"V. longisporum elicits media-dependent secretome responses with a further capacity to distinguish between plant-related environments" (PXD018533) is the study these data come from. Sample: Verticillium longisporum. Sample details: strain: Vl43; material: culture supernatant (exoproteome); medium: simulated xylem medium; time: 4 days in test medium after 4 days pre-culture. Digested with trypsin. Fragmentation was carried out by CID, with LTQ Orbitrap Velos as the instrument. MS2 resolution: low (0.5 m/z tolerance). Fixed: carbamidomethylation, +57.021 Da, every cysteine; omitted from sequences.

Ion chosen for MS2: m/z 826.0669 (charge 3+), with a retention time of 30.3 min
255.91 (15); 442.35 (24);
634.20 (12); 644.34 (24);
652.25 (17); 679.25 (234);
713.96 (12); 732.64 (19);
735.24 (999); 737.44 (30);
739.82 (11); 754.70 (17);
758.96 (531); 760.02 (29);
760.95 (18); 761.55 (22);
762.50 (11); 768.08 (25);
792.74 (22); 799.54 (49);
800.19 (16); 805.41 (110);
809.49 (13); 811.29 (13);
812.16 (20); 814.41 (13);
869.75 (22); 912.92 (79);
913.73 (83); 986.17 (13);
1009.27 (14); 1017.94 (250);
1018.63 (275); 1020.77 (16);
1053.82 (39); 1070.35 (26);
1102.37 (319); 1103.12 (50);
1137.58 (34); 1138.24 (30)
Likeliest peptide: TTAPAPISDDM[+15.9949]QTAALEAHNIHR
Chance of being right: 0.90
Modified residues: oxidation on M11; Chemical formula: C103H166N32O37S; Error: -1.0 ppm; Backbone bonds with an ion: 6 of 22; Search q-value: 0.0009
Peaks accounted for: 442.35: b5, 679.25: y18+++, 735.24: y20+++ or b15-H2O++, 758.96: y21+++, 869.75: y15++, 912.92: y16++, 1053.82: y19++, 1102.37: y20++, 1137.58: y21++